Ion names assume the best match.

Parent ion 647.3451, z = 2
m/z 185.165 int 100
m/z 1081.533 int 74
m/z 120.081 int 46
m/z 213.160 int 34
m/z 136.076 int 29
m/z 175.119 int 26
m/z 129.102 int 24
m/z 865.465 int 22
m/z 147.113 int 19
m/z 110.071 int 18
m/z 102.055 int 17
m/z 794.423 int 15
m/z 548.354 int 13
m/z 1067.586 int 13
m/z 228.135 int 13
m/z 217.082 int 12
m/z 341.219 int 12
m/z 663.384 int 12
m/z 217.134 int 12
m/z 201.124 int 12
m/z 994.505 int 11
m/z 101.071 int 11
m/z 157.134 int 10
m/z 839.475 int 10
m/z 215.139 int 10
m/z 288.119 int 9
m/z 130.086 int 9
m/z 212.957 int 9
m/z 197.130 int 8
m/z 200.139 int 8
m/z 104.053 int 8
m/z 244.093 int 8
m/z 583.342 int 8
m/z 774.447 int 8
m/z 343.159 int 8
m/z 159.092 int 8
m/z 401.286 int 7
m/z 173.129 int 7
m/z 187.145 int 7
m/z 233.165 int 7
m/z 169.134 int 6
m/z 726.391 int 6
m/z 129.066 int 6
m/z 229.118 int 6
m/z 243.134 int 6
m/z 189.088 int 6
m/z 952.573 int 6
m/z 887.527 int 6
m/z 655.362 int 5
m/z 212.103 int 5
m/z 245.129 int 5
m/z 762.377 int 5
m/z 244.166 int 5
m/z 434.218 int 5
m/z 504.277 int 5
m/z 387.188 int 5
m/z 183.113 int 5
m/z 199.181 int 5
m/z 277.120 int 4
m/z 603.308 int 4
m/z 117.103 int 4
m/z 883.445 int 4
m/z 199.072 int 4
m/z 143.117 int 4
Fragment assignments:
175.119 → y1
548.354 → y4
663.384 → y5
794.423 → y6
865.465 → y7
994.505 → y8
1081.533 → y9
213.160 → b2
185.165 → a2
173.129 → IS-CO internal
183.113 → IS-H2O internal
189.088 → SE-CO internal
199.072 → SE-H2O internal
201.124 → IS internal
217.082 → SE internal
229.118 → DI internal
288.119 → SEA internal
102.055 → immonium E
104.053 → immonium M
120.081 → immonium F
Putative IDs:
  VISEAMDILFR (99%)
Formula: C58H96N14O17S
Calculated monoisotopic mass: 1292.6799 Da
From protein: Ufm1-specific protease 2 (UFSP2, E1BK69)
Location: 2-12
Organism: Bos taurus
Observed mass: 1292.676 Da
Order taken from the database: V1-I2, I8-F10

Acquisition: The material is from Bos taurus. Experimental condition: strain: German Holstein; material: kidney cortex and medulla; medium: total mixed ration, 15% crude protein. Digestion enzyme: trypsin. The mass spectrometer used for acquisition was Q Exactive HF.